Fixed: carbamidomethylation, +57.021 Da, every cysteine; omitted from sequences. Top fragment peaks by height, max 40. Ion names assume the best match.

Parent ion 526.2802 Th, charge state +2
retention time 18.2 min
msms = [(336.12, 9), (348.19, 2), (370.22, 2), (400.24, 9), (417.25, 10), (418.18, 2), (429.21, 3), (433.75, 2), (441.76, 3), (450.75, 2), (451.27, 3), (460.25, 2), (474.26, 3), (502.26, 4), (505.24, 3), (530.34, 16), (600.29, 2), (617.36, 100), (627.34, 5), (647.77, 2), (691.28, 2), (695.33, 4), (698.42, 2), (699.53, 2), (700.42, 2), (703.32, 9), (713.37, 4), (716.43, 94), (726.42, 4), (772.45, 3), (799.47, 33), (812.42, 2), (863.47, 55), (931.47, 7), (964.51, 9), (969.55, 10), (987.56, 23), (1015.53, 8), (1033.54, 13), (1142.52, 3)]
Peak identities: 417.25 is y3 +LER, 530.34 is y4 +L, 617.36 is y5 +S, 716.43 is y6 +V, 863.47 is y7 +M(+15.99), 964.51 is y8 +T, 336.12 is b3 +STM(+15.99), 698.42 is y6-H2O, 799.47 is y7-CH4SO
Possible sequences: {"STM(+15.99)VSLLER": "secure, 99%"}
Calculated monoisotopic mass: 1050.5379 Da
Precursor error: +7.5 ppm
Intensity explained: 70%

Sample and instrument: The sample derives from Phytophthora nicotianae. The sample was digested using trypsin. Recorded on timsTOF Pro.